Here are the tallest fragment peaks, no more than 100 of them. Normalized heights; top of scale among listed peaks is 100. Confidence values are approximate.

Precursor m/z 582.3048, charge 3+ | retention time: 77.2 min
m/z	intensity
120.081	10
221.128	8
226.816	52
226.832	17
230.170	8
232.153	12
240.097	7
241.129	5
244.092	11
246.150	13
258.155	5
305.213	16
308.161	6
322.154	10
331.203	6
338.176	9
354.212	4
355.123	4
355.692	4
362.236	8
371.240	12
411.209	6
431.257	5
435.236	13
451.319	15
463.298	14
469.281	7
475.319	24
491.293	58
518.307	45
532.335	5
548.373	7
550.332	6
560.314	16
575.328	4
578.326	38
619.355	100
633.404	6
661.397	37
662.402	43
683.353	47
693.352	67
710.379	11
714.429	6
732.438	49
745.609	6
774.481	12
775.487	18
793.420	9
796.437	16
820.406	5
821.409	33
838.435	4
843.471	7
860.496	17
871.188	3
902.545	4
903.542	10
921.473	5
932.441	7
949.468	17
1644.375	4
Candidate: (+304.21)-WSDQQLTFLM(+15.99)R
Assignment confidence: 99%
Modified residues: a TMTpro tag on the N-terminus and oxidation on M10
Molecular formula: C72[13C]7H122N18[15N]2O22S
Precursor mass error: -0.8 ppm
Explained intensity: 59%
Residues whose order the peaks leave open: T7-F8, M10-R11
Ion assignments: {"imm F": 120.08, "y2-CH4SO": 258.16, "cleaved tag": 305.21, "y2": 322.15, "y3-CH4SO": 371.24, "y3": 435.24, "a1": 463.30, "b1": 491.29, "y4-CH4SO": 518.31, "a2": 550.33, "b2-H2O": 560.31, "b2": 578.33, "y5-CH4SO": 619.36, "y5": 683.35, "b3": 693.35, "y6-CH4SO": 732.44, "a4": 793.42, "y6": 796.44, "b4": 821.41, "y7-CH4SO": 860.50, "a5": 921.47, "b5-NH3": 932.44, "b5": 949.47}

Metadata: Protease: trypsin. Recorded on Orbitrap Fusion Lumos.